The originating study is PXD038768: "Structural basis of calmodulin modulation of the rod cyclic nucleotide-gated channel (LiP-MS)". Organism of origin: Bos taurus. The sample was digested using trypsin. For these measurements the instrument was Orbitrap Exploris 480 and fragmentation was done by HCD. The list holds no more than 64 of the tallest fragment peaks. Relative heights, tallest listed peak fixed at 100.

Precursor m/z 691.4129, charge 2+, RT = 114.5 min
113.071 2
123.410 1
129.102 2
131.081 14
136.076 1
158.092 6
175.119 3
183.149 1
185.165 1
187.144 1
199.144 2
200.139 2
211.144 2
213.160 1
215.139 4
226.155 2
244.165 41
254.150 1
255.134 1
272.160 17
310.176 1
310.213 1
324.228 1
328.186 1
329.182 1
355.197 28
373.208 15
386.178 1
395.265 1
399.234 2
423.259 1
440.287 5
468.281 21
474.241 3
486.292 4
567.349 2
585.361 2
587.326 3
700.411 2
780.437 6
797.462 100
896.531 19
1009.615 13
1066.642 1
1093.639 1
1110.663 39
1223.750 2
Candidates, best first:
  [Carbamidomethyl]-TLTLVPLLANNR (toss-up)
Neutral mass: 1380.811 Da
Assignments: a1 (131.08); y1-NH3 (158.09); y1 (175.12); PL-CO internal (183.15); LV-CO internal (185.17); LT-CO internal (187.14); PL internal (211.14); LV internal (213.16); LT internal (215.14); a2 (244.17); b2-H2O (254.15); b2 (272.16); LVP internal (310.21); PLL internal (324.23); b3-H2O (355.20); b3 (373.21); y3-NH3 (386.18); PLLA internal (395.27); y7 2+ (399.23); b4-H2O (468.28); y4 (474.24); b4 (486.29); b5-H2O (567.35); b5 (585.36); y5 (587.33); y6 (700.41); y7-NH3 (780.44); y7 (797.46); y8 (896.53); y9 (1009.62); y10-NH3 (1093.64); y10 (1110.66); y11 (1223.75)